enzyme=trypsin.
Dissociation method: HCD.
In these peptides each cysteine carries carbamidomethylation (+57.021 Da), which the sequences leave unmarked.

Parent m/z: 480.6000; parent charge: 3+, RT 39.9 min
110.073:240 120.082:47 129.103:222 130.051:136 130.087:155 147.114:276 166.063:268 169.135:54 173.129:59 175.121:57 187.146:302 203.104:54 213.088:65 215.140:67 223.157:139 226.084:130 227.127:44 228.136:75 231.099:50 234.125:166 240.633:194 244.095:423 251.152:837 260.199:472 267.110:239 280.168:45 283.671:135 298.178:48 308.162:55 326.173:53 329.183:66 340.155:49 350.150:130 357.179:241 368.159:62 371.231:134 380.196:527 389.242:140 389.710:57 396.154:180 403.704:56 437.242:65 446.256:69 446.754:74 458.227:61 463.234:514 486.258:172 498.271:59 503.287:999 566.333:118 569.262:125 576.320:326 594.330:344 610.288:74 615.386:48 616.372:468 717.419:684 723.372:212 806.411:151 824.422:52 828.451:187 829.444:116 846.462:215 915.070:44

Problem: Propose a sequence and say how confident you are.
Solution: IHETIETINQ[Deamidated]LK (0.95)

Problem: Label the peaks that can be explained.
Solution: 503.287 [y4], 251.152 [b2], 717.419 [y6], 380.196 [b3], 463.234 [b4-H2O], 260.199 [y2], 616.372 [y5], 244.095 [NQ[Deamidated] internal], 594.330 [b5], 576.320 [b5-H2O], 187.146 [TI-CO internal], 147.114 [y1], 357.179 [INQ[Deamidated] internal], 110.073 [immonium H], 267.110 [HE internal], 129.103 [y1-H2O], 846.462 [y7], 723.372 [b6], 828.451 [y7-H2O], 486.258 [y4-NH3], 130.087 [y1-NH3], 806.411 [b7-H2O], 389.242 [y3], 223.157 [a2], 371.231 [y3-H2O], 350.150 [HET-H2O internal], 566.333 [a5], 829.444 [y7-NH3], 228.136 [IN internal], 215.140 [TI internal], 329.183 [TIN internal], 213.088 [ET-H2O internal], 368.159 [HET internal], 458.227 [ETIN internal], 403.704 [b7-H2O²⁺], 203.104 [ET-CO internal], 824.422 [b7], 231.099 [ET internal]

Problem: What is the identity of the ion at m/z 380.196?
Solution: The peak at m/z 380.196 is b3: the first 3 residues (IHE), charge 1+.